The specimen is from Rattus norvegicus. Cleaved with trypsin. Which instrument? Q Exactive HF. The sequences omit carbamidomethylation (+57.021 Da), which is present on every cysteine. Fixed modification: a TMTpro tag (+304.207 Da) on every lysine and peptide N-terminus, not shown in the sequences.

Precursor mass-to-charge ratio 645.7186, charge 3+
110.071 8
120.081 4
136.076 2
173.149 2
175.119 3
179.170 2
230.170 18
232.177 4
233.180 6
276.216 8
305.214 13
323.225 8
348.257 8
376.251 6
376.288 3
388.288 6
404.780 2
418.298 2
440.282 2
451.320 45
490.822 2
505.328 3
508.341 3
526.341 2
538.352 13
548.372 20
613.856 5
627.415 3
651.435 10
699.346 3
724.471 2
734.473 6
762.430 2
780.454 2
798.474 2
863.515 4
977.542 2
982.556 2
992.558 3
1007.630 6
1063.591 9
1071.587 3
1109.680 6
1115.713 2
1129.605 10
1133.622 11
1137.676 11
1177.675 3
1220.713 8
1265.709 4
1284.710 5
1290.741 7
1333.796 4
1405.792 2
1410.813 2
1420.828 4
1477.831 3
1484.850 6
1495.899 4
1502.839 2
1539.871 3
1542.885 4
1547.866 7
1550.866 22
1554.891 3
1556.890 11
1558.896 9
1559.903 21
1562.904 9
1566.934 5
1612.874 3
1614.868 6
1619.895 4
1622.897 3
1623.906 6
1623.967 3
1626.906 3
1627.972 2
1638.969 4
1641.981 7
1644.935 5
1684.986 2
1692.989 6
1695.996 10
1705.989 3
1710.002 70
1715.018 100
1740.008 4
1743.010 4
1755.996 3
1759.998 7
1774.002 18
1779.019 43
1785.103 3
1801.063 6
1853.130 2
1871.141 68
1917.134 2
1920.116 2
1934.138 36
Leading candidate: AKAEEM(ox)LSK
Confidence in the match: 99%
Mods: oxidation on M6
Precursor mass error: +0.6 ppm
Intensity explained: 21%
Backbone bonds with an ion: 6 of 8
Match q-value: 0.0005
Species: Rattus norvegicus
Observed mass: 1934.134 Da
Order taken from the database: A3-E5
Peak annotations: 305.214 is intact tag; 348.257 is a1; 376.251 is b1; 404.780 is b2++; 451.320 is y1; 538.352 is y2; 651.435 is y3; 734.473 is y4-CH4SO; 780.454 is y8++; 798.474 is y4; 863.515 is y5-CH4SO; 992.558 is y6-CH4SO; 1063.591 is y7-CH4SO; 1109.680 is a5; 1137.676 is b5; 1220.713 is b6-CH4SO; 1284.710 is b6; 1333.796 is b7-CH4SO; 1420.828 is b8-CH4SO; 1495.899 is y8-CH4SO; 1559.903 is y8